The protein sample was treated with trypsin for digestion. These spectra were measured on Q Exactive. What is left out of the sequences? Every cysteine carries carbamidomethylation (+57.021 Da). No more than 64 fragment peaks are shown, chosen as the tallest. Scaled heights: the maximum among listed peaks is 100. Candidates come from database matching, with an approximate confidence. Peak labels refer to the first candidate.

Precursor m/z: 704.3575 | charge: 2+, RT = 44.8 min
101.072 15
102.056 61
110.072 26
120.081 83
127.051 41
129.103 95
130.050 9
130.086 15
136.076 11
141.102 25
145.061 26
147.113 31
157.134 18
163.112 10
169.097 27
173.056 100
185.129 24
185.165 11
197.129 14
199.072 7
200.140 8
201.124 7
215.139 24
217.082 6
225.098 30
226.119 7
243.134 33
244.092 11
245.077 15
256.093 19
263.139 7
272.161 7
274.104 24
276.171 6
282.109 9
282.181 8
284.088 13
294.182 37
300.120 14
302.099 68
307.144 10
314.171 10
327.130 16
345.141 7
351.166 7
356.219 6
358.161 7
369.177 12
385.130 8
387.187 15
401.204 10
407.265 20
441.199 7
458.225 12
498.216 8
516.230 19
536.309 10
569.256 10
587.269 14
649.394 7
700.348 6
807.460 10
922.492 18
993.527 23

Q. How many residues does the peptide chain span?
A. Length: 13 residues.

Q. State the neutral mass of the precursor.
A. 1406.700 Da, the result of (m/z minus 1.00728) times 2.

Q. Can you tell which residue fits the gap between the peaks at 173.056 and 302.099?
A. That is a gap of 129.043, so it matches glutamate (E) (residue mass 129.043).

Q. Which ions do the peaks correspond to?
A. y1+ (147.11); y2+ (294.18); y3+ (407.27); y4+ (536.31); y5+ (649.39); y7+ (807.46); y8+ (922.49); y9+ (993.53); b2+ (173.06); b3+ (302.10); y1-H2O+ (129.10); y1-NH3+ (130.09); y2-H2O+ (276.17); b3-H2O+ (284.09); a2+ (145.06); a3+ (274.10); SAL internal (272.16); ELA internal (314.17); ADSA internal (345.14); LEI internal (356.22); DEL internal (358.16); LADS internal (387.19); SALE internal (401.20); immonium E (102.06); immonium F (120.08)

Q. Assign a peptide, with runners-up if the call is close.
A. GDELADSALEIFK, very high, 99%

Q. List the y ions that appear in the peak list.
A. y1, y2, y3, y4, y5, y7, y8 and y9.

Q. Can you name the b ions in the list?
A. b2 and b3.

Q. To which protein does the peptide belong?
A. Transforming growth factor-beta-induced protein ig-h3 (TGFBI, F6UMQ4), residues 643 to 655 (shared; other genes: 1).

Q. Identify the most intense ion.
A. mz=173.056; ion=b2+; description=the first 2 residues (GD), charge 1+